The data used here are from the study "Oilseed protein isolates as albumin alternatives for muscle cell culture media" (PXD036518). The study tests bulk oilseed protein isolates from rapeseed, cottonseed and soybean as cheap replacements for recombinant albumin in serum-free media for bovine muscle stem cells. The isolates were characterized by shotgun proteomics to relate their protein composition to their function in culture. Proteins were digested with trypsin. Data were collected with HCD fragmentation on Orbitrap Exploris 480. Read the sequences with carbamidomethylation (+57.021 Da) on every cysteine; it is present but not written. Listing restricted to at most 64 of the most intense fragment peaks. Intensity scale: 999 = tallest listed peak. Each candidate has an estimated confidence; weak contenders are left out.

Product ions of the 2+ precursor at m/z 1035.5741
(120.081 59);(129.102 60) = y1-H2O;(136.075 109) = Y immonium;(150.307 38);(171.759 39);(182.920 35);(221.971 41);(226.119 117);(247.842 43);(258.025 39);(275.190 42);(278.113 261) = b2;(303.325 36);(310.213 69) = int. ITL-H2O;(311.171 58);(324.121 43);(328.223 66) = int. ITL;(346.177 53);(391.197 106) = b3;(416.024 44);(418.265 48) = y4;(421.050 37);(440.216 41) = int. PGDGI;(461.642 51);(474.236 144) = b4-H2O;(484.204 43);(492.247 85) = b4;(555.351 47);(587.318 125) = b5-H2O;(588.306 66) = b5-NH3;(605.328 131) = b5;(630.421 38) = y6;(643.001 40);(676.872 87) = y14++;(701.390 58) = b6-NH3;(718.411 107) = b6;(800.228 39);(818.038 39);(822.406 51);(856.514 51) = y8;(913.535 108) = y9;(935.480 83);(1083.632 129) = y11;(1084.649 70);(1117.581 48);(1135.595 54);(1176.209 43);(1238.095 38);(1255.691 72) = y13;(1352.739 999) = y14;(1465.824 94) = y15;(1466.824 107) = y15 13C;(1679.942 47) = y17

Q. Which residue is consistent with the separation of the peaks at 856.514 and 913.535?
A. Peak-to-peak difference 57.021; matches glycine (G), residue mass 57.021.

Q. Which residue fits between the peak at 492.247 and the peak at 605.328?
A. The spacing comes out at 113.081. That corresponds to leucine or isoleucine (L/I), residue mass 113.084.

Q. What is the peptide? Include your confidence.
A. YNITLLPGDGIGPEVISIAK
Estimated probability: 99%
Next best: none close

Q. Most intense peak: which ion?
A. The peak at m/z 1352.739 belongs to y14, i.e. the last 14 residues (PGDGIGPEVISIAK), charge 1+.

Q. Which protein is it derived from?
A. 3-isopropylmalate dehydrogenase, chloroplastic (P29102, Brassica napus), residues 44 to 63; it is shared, with other genes numbering 7.

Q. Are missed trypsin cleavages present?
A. Zero missed sites.

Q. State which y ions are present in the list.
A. y4, y6, y8, y9, y11, y13, y14, y15 and y17.